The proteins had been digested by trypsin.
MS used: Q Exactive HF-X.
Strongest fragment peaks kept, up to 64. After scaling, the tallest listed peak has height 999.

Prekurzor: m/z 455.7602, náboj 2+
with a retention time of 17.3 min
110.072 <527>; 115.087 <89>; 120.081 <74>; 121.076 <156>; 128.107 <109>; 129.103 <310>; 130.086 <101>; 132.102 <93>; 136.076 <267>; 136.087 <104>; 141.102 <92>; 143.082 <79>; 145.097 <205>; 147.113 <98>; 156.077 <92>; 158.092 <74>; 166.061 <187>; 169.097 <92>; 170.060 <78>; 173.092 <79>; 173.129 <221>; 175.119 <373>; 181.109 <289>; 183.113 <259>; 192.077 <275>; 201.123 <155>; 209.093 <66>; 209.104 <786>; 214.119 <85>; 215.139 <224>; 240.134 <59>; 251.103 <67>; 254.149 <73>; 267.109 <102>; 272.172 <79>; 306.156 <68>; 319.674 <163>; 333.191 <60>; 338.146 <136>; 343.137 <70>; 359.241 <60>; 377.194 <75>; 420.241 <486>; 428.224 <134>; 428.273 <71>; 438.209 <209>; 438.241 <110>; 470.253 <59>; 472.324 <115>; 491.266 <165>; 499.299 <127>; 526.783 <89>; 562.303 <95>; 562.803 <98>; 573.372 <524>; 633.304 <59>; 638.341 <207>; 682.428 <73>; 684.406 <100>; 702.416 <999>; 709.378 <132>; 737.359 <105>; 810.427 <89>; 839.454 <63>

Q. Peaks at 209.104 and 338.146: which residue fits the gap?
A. Measured gap 129.042 versus residue mass 129.043: a match to glutamate (E).

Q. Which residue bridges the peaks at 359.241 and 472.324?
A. A gap of 113.083 fits leucine or isoleucine (L/I), residue mass 113.084.

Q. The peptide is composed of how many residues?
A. 8 residues in total.

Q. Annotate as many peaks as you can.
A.
175.119,y1
359.241,y3
472.324,y4
573.372,y5
702.416,y6
420.241,y7++
209.104,b2
338.146,b3
158.092,y1-NH3
684.406,y6-H2O
181.109,a2
215.139,int TL
267.109,int HE
110.072,Imm-H

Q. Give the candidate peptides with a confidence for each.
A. AHETLLAR, probability 0.99

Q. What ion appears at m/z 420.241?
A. That's y7++ at m/z 420.241, in other words the last 7 residues (HETLLAR), charge 2+.